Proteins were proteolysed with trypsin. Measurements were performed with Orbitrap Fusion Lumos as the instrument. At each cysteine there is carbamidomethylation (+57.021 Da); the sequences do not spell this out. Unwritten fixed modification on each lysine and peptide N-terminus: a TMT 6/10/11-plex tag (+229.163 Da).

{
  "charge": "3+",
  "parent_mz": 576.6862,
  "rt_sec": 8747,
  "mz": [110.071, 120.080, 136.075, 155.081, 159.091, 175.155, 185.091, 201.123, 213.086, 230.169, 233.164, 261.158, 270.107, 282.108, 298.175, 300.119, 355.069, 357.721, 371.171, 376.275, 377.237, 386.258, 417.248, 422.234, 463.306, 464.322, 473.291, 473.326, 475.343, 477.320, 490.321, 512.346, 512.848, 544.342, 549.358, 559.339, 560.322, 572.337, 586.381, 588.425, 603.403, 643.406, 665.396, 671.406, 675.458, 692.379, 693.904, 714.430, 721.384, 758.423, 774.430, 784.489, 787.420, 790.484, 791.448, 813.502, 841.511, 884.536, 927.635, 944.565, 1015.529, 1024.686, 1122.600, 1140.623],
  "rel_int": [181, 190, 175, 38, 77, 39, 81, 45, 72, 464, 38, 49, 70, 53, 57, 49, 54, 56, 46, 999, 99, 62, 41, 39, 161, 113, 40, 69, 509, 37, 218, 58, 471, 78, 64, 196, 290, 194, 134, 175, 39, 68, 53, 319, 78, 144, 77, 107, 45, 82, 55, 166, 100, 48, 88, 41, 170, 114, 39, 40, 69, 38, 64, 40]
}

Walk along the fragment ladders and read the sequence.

Precursor m/z 576.6862, charge 3+, neutral mass 1727.037 Da.

The y ladder begins at 19.018 (water plus a proton) and is read from the C-terminus:
y1 376.275: +357.257 = K(+229.16)
y2 475.343: +99.068 = V
y3 588.425: +113.082 = L/I
y4 675.458: +87.033 = S
y5 790.484: +115.026 = D
y7 944.565: +154.081 = a gap that fits G + P (order open)
Remainder from the last y ion to MH+: 783.48 = a gap (residues unknown)

b ladder, starting at 1.007 for a proton, read from the N-terminus:
b? 386.258: +385.251 = a gap that fits R, or G + V, after taking off the terminal +229.16 (order open)
b? 572.337: +186.079 = W
b? 671.406: +99.069 = V
b? 784.489: +113.083 = L/I
b? 841.511: +57.022 = G
b? 1140.623: +299.112 = a gap (residues unknown)
Last b ion to whole peptide (MH+, less water): 569.41 = a gap (residues unknown)

Across the two ladders, b 841.511 to the complement of y 790.484: 97.06 = P

From these steps alone: <385.251>WVLGPDSLVK. Leu and Ile weigh the same, so both are written L.

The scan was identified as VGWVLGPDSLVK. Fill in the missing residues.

The gap of 385.251 is [+229.1629]-VG, calculated 385.253.
Total: 1727.039 Da calculated, 1727.037 Da from the precursor.

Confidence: very high
Interpreted peaks: W immonium (159.091) | whole tag (230.169) | GPD internal (270.107) | PDS-H2O internal (282.108) | PDS internal (300.119) | y1 (376.275) | b2 (386.258) | y2 (475.343) | a3 (544.342) | b3 (572.337) | y3 (588.425) | b4 (671.406) | y4 (675.458) | b5 (784.489) | y5 (790.484) | b6 (841.511) | y7 (944.565) | b9 (1140.623)